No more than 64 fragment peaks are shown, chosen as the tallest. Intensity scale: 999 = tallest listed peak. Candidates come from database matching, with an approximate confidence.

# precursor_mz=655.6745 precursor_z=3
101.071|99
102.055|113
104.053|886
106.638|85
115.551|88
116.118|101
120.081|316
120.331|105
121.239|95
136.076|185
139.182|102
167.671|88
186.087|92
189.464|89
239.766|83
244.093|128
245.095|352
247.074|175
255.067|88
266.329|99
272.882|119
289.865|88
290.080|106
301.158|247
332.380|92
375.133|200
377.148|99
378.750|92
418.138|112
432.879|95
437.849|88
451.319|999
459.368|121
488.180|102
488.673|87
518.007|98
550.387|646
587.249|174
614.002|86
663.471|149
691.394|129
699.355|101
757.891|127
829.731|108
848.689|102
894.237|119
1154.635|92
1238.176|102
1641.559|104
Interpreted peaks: y1 +K[TMTpro] = 451.319; y2 +V = 550.387; y3 +L = 663.471; b2 +[Acetyl]-AM = 245.095; b4 +DQ = 488.180; b5 +V = 587.249; int. NA = 186.087; int. DQ = 244.093; int. MD = 247.074; int. C[Carbamidomethyl]E = 290.080; int. MDQ = 375.133; int. C[Carbamidomethyl]EQ = 418.138; Imm-Q = 101.071; Imm-E = 102.055; Imm-M = 104.053
Matches:
  [Acetyl]-AMDQVNALC[Carbamidomethyl]EQLVK[TMTpro]	good, 90%
Modified residues: acetylation on the N-terminus, carbamidomethylation on C9 and a TMTpro tag on K14 | Explained intensity: 53% | Bond coverage: 6 of 13 | Protein match: Exportin-5 (XPO5, Q9HAV4) | Protein's organism: Homo sapiens | Neutral mass: 1964.002 Da

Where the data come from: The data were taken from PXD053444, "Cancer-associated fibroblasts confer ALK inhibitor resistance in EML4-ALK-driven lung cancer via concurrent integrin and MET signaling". Taxonomy: Homo sapiens. The sample: run type: fraction series; extract: whole proteome (no phospho-enrichment); tmt channels: vehicle (DMSO) or ALK inhibitor (AL1), monoculture or coculture with fibroblasts, 4 replicates each; fraction: 11. Cleavage enzyme: trypsin. Which instrument and fragmentation? Q Exactive and HCD.